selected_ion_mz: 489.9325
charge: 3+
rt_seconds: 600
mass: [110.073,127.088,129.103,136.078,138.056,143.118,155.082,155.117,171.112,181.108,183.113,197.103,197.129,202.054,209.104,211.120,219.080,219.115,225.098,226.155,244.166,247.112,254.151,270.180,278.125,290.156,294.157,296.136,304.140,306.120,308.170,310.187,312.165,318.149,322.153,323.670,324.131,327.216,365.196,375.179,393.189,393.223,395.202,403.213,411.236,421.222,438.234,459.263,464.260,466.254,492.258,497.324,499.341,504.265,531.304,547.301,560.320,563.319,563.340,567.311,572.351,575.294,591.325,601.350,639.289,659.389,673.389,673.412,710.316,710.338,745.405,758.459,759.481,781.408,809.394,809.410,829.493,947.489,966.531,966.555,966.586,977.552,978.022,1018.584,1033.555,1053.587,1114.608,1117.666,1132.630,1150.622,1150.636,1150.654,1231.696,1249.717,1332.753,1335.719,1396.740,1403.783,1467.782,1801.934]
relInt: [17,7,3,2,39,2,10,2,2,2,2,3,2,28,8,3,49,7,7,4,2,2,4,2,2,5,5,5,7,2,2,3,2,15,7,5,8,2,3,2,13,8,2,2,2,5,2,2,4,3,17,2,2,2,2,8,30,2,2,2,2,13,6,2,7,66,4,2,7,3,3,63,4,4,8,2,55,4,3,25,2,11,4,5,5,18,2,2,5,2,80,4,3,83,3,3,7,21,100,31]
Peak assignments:
Imm-H	110.073
int(AV-CO)	143.118
b2-CH4SO	155.082
int(AV)	171.112
int(HA-CO)	181.108
int(SH-CO)	197.103
int(VP)	197.129
int(HA)	209.104
b2	219.080
int(M(ox)V-CO)	219.115
int(SH)	225.098
int(M(ox)V)	247.112
b3-CH4SO	254.151
int(AVV)	270.180
int(SHA-H2O)	278.125
a3	290.156
int(SHA)	296.136
int(PSH-H2O)	304.140
b3	318.149
int(PSH)	322.153
int(VAR)	327.216
int(PSHA)	393.189
int(VPSH)	421.222
b5-CH4SO	438.234
y14+++	466.254
int(PSHAV)	492.258
y6	560.320
y12-NH3++	567.311
b6-CH4SO	575.294
int(PSHAVV)	591.325
b6	639.289
y7	659.389
b7	710.338
b8-CH4SO	745.405
y8	758.459
a8	781.408
b8	809.394
y9	829.493
y10	966.555
y11	1053.587
y12-H2O	1132.630
y12	1150.636
y13-H2O	1231.696
y13	1249.717
y14-CH4SO	1332.753
b13	1335.719
y14	1396.740
precursor	1467.782
Rank 1: AM(ox)VPSHAVVARTVGG (prob. 99%)
Modifications: oxidation on M2 | Chemical formula: C62H106N20O19S | Calculated monoisotopic mass: 1466.7664 Da | Bond coverage: 10 of 14 | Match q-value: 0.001 | Protein: Serotransferrin (TF, Q29443) | Position in protein: 267-281

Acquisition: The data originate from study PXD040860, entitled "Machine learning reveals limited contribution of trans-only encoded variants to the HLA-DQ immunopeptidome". Source species: Homo sapiens. Sample conditions: run type: fraction series; strain: IHW09090; material: HLA-homozygous B lymphoblastoid cells; medium: RPMI with 15% fetal bovine serum and sodium pyruvate; extract: HLA-DQ-bound peptides (SPVL3 antibody affinity eluate); fraction: RP-HPLC fraction 18. Peptides analyzed as is, no protease digest. The mass spectrometer was TripleTOF 5600.